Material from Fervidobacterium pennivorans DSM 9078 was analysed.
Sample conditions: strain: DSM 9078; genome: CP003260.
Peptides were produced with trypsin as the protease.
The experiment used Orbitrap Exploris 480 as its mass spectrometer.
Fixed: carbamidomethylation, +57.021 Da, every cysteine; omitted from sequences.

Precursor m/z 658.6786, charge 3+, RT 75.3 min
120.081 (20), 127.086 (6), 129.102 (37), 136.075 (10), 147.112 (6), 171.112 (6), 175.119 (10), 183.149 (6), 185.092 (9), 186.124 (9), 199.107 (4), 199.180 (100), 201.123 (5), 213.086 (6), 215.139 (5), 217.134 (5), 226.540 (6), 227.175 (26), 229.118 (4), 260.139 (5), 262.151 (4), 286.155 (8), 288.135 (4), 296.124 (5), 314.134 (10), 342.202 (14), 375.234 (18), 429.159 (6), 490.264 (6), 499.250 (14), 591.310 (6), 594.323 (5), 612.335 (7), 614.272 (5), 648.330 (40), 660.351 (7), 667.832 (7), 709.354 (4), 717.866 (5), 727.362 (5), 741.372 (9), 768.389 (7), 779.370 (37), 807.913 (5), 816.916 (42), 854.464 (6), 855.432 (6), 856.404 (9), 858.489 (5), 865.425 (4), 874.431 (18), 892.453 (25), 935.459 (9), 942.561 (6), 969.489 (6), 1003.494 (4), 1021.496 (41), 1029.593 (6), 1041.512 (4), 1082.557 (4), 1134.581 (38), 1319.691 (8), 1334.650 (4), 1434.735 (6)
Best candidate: LIDPTDGKIEIMGTDISR
Posterior probability: 99%
Lower-ranked matches: none
Modifications: none | Monoisotopic mass: 1973.0139 Da | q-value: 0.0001 | From protein: Oligopeptide/dipeptide ABC transporter, ATP-binding protein (Ferpe_1836, H9UEE4) | Residues: 68-85 | Taxon: Fervidobacterium pennivorans | Neutral mass: 1973.014 Da
Peak labels:
175.119 → y1
262.151 → y2
375.234 → y3
490.264 → y4
591.310 → y5
648.330 → y6
779.370 → y7
892.453 → y8
1021.496 → y9
1134.581 → y10
1319.691 → y12
660.351 → y12^2+
1434.735 → y13
717.866 → y13^2+
768.389 → y14^2+
816.916 → y15^2+
874.431 → y16^2+
227.175 → b2
342.202 → b3
1003.494 → y9-18
709.354 → y13-17^2+
807.913 → y15-18^2+
865.425 → y16-18^2+
199.180 → a2
171.112 → int(PT-28)
185.092 → int(DP-28)
186.124 → int(GK)
199.107 → int(PT)
201.123 → int(IS)
213.086 → int(DP)
229.118 → int(ID)
296.124 → int(DPT-18)
314.134 → int(DPT)
429.159 → int(DPTD)
499.250 → int(PTDGK)
612.335 → int(PTDGKI)